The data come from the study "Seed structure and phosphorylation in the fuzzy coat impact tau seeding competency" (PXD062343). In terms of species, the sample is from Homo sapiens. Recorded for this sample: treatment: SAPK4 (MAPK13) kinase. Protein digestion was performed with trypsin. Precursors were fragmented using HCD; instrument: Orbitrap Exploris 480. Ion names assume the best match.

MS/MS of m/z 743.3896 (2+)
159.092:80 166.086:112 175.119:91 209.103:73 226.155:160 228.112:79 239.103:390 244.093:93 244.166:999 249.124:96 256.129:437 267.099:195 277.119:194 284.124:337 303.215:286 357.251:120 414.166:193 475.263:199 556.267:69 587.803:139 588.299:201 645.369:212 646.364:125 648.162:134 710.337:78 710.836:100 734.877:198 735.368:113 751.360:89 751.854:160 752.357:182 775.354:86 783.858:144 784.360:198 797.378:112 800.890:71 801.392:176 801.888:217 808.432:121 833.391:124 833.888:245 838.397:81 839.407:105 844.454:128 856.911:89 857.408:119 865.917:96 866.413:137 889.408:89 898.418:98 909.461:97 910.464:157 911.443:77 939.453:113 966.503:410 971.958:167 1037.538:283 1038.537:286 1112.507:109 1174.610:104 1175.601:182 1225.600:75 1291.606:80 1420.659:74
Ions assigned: 244.17 (y2+), 357.25 (y3+), 844.45 (y7+), 244.09 (b2+), 226.16 (y2-H2O+), 797.38 (b7-NH3+), 1112.51 (b9-NH3+), 556.27 (b9-H2O++), 1225.60 (b10-NH3+), 734.88 (precursor-NH3++), 159.09 (imm W)
Peptide matches:
* QDVNK[+57.0215]TAWELPK	unlikely